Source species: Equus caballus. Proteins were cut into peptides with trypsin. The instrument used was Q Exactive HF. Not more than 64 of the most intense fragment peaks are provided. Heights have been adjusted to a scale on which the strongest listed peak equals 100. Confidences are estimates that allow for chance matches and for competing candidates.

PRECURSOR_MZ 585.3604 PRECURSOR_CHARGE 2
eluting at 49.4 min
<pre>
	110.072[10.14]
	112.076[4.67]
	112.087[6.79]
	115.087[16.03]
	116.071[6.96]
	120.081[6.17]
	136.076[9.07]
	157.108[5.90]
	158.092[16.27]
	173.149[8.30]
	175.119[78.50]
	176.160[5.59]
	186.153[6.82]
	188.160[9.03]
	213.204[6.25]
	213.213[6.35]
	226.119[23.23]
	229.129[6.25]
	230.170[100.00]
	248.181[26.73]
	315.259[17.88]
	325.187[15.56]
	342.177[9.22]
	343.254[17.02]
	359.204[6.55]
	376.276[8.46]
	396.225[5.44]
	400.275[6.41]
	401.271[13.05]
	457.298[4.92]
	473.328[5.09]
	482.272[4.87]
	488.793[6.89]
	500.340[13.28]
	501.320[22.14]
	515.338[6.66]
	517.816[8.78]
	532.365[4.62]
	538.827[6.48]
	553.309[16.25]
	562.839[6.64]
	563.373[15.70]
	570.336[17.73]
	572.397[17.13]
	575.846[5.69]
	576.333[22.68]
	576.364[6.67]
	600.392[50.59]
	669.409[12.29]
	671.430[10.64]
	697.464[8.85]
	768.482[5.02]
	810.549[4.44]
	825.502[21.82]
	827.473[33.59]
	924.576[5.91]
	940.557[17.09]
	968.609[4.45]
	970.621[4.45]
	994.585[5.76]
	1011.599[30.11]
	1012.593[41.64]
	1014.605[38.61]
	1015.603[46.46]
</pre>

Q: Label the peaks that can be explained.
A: [(112.087, "immonium R-NH3"), (157.108, "y1-H2O"), (158.092, "y1-NH3"), (175.119, "y1"), (229.129, "y2-NH3"), (230.170, "tag ion"), (315.259, "a1"), (325.187, "int. VPQ"), (343.254, "b1"), (396.225, "int. PQVA"), (400.275, "b2"), (473.328, "a3"), (501.320, "b3"), (553.309, "y5-NH3"), (570.336, "y5"), (572.397, "a4"), (576.364, "parent-H2O++"), (600.392, "b4"), (669.409, "y6"), (825.502, "b6"), (827.473, "y8"), (924.576, "b7")]

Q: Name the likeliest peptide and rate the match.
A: (tmt)-LGTVPQVAR (prob. 0.99)